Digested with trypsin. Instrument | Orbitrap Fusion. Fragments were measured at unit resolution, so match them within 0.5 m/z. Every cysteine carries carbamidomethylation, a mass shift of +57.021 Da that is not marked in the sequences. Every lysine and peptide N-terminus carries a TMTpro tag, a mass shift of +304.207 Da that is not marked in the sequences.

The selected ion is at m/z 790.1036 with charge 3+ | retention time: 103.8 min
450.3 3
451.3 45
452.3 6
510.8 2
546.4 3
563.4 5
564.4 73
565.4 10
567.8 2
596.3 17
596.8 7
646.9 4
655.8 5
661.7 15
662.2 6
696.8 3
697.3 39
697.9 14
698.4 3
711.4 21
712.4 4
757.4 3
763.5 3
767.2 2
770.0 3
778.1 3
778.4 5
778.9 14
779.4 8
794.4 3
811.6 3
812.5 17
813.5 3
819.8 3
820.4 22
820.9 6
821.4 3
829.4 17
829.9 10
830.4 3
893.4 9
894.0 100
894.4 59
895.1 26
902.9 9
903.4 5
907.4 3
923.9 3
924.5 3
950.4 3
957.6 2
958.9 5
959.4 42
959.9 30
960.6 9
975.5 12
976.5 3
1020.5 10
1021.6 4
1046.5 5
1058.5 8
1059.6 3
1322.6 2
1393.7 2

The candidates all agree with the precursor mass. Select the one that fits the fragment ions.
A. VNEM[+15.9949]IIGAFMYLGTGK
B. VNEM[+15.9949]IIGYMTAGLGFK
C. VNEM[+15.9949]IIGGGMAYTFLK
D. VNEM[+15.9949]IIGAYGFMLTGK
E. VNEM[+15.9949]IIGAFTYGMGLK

Answer: C
b and y ions that find a matching peak: 6 for A, 7 for B, 12 for C, 5 for D and 6 for E.

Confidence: firm, 99%
Peak labels: y1 (451.3); y2 (564.4); y3 (711.4); y4 (812.5); y5 (975.5); y6 (1046.5); b4 (794.4); b5 (907.4); b6 (1020.5); b8^2 (567.8); b9^2 (596.3); b10 (1322.6); b10^2 (661.7); b11 (1393.7); b11^2 (697.3); b12^2 (778.9); b13^2 (829.4); b14^2 (902.9); b15^2 (959.4); y2-H2O (546.4); y5-H2O (957.6); b12-H2O^2 (770.0); b13-H2O^2 (820.4); b14-H2O^2 (894.0); b15-H2O^2 (950.4); y1 iso1 (452.3); y2 iso1 (565.4); y3 iso1 (712.4); y4 iso1 (813.5); y5 iso1 (976.5); b6 iso1 (1021.6)